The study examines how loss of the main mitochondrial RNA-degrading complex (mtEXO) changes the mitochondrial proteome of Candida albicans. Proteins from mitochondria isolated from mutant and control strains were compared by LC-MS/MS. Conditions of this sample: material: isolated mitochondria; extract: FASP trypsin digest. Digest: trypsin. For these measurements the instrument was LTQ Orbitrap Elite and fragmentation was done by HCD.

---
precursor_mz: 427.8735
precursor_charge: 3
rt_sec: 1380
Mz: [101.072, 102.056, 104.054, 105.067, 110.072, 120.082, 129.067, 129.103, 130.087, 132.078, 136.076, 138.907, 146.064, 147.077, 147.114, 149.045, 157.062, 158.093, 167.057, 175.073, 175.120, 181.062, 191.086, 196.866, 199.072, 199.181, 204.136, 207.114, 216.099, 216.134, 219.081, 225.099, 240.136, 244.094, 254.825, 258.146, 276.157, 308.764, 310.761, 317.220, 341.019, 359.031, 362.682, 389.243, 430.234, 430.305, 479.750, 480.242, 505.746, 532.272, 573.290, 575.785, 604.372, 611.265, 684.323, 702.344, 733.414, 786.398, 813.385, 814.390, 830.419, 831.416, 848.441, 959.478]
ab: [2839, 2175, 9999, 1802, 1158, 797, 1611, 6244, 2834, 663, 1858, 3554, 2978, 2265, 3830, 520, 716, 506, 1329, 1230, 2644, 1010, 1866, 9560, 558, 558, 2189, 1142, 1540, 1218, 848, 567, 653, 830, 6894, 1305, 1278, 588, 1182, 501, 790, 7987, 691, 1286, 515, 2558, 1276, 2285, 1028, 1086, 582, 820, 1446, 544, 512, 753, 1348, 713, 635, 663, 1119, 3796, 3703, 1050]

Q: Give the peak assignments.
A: 104.054 = M immonium | 129.103 = y1-H2O | 147.114 = y1 | 831.416 = y7-NH3 | 848.441 = y7 | 101.072 = Q immonium | 130.087 = y1-NH3 | 480.242 = y8-NH3(2+) | 102.056 = E immonium | 191.086 = a2 | 604.372 = y5 | 733.414 = y6 | 258.146 = y2-H2O | 389.243 = y3 | 276.157 = y2 | 479.750 = y8-H2O(2+) | 532.272 = y9(2+) | 959.478 = y8-NH3 | 219.081 = b2 | 575.785 = y10(2+)

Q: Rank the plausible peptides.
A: MSSQDESKLEK (confident)